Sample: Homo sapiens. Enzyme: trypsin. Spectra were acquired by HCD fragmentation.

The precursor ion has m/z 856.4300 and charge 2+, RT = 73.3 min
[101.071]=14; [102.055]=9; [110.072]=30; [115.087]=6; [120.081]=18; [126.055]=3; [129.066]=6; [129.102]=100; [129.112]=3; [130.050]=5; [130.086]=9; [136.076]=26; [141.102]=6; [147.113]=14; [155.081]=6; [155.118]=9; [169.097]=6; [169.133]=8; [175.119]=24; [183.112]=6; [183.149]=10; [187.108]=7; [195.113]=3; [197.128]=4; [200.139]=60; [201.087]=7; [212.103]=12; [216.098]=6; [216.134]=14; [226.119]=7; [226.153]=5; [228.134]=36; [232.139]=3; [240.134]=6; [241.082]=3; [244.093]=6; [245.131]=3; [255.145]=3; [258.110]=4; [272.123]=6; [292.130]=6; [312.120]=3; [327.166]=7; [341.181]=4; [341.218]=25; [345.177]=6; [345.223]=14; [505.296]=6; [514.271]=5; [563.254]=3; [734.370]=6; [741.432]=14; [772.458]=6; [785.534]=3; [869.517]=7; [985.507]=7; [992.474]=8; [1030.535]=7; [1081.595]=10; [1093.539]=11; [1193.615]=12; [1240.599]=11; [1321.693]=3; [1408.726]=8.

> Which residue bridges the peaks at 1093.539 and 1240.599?
A difference of 147.060 is observed; it matches phenylalanine (F), residue mass 147.068.

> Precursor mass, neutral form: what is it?
First m/z − 1.00728, then × 2: 1710.845 Da.

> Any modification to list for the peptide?
Nope.

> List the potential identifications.
NILMFTGETEATKEK
Estimated confidence: firm

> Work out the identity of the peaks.
y1	147.113
y4	505.296
y9	992.474
y10	1093.539
y11	1240.599
b2	228.134
b3	341.218
y1-H2O	129.102
y1-NH3	130.086
y13-NH3 2+	734.370
a2	200.139
immonium E	102.055
immonium F	120.081

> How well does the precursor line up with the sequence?
Theory gives m/z 856.4322; the error is then -2.6 ppm.

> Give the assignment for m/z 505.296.
The peak at m/z 505.296 is the ion y4, which here means the last 4 residues (TKEK), charge 1+.